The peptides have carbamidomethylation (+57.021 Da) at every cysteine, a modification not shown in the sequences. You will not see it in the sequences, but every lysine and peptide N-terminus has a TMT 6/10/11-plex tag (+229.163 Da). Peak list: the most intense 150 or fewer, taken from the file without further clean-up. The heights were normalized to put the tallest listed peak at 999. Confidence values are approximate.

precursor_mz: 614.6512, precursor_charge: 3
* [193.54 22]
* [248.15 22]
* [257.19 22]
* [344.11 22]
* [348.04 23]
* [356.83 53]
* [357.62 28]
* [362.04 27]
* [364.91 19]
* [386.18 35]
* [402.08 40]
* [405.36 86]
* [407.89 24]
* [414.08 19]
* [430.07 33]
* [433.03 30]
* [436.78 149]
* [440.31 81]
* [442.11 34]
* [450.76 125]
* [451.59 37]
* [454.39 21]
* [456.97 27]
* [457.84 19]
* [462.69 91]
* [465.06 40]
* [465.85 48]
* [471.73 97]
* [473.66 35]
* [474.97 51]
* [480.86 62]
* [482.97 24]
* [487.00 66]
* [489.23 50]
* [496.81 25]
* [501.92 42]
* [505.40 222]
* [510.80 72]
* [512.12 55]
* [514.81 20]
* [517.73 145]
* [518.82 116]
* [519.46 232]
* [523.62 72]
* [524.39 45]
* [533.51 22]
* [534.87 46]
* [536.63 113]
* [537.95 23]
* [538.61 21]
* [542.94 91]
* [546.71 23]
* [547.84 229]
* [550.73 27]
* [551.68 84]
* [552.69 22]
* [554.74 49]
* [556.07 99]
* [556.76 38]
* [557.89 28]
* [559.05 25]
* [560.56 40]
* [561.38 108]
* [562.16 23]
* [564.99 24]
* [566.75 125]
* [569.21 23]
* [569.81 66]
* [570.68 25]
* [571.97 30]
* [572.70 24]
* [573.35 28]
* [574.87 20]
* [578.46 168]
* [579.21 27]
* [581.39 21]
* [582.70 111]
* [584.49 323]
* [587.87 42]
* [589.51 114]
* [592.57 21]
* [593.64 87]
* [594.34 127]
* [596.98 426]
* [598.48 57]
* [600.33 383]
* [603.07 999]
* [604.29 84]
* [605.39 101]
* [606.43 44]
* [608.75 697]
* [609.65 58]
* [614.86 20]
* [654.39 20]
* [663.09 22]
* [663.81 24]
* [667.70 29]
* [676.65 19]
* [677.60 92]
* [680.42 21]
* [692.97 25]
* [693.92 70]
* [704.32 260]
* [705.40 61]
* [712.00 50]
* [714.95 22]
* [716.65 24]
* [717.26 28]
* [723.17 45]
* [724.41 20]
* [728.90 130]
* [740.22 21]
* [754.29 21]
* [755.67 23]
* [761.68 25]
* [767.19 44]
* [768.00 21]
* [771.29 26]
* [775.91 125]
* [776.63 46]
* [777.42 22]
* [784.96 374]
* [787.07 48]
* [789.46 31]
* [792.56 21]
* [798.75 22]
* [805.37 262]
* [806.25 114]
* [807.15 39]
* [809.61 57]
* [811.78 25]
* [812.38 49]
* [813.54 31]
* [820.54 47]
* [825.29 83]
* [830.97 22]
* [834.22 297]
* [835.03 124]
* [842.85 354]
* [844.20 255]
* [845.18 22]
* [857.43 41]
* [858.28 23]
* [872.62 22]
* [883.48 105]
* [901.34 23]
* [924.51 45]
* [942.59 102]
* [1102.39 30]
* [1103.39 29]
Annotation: y4 489.23 | y5 603.07 | y6 704.32 | y7 805.37 | y8 942.59 | y8++ 471.73 | y9 1102.39 | y9++ 551.68 | y12++ 728.90 | b1 386.18 | b5++ 450.76 | b6++ 519.46 | b9++ 677.60 | b11++ 784.96 | y9-H2O++ 542.94 | b2-NH3 440.31 | b5-NH3 883.48 | b11-H2O++ 775.91 | y11+++ or y8-H2O++ 462.69 | precursor-H2O+++ 608.75 | y6 M+1 705.40 | y7 M+1 806.25
Best candidate: RAPWCHTTNSQVR (near certain)
Mods: only the fixed ones; Formula: C75[13C]4H125N26[15N]O22S; Calculated mass: 1840.9318 Da; Mass error: -0.0 ppm; Bond coverage: 8 of 12; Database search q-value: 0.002; Protein: Plasminogen (PLG, P00747); Organism: Homo sapiens; Observed mass: 1840.932 Da

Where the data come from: The analysed material came from Homo sapiens. Recorded for this sample: material: bronchoalveolar lavage fluid supernatant; mixed groups: active TB pretreatment and end of treatment in one TMT set; extract: albumin and IgG depleted, C18 StageTip fractionated peptides; fraction: fraction 7. Proteins were digested with trypsin. Fragment spectra were generated by CID and measured on Orbitrap Fusion Lumos. The fragment scans are low resolution (about ±0.5 m/z).